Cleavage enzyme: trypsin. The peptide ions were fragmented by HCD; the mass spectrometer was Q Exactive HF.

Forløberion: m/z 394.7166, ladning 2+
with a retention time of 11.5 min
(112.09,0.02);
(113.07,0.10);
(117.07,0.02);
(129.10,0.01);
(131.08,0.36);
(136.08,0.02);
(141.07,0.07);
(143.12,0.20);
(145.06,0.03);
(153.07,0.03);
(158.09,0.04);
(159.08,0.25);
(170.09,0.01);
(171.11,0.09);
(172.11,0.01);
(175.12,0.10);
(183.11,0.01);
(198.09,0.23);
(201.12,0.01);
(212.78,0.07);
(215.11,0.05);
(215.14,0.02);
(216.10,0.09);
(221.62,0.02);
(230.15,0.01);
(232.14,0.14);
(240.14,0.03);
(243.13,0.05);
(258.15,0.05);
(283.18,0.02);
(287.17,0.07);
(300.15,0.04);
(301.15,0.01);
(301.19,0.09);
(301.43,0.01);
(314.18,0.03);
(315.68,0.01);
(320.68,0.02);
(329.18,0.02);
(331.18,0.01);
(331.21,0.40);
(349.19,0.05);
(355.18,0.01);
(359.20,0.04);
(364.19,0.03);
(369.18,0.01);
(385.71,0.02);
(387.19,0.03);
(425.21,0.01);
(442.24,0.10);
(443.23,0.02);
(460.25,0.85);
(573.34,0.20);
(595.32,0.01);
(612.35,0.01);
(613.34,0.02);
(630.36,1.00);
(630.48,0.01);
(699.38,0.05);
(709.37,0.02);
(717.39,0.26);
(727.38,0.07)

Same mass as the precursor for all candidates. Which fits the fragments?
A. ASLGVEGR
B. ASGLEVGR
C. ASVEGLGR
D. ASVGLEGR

Result: B, ASGLEVGR. Ion types: b and y; matched: 9 for A, 13 for B, 9 for C and 8 for D.

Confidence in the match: very strong, 99%
Peak annotations:
  112.09 imm(R-NH3)
  117.07 internal-SG-CO
  131.08 a_2
  141.07 b_2-H2O
  143.12 internal-GL-CO
  145.06 internal-SG
  158.09 y_1-NH3
  159.08 b_2
  171.11 internal-GL
  175.12 y_1
  198.09 b_3-H2O
  215.11 y_2-NH3
  215.14 internal-LE-CO
  216.10 b_3
  221.62 y_4-H2O++
  232.14 y_2
  240.14 internal-SGL-H2O
  243.13 internal-LE
  258.15 internal-SGL
  287.17 y_5++
  300.15 internal-GLE
  301.19 a_4
  314.18 y_3-NH3
  315.68 y_6++
  329.18 b_4
  331.21 y_3
  359.20 y_7++
  385.71 parent-H2O++
  387.19 internal-SGLE
  442.24 y_4-H2O
  443.23 y_4-NH3
  460.25 y_4
  573.34 y_5
  612.35 y_6-H2O
  613.34 y_6-NH3
  630.36 y_6
  699.38 y_7-H2O
  717.39 y_7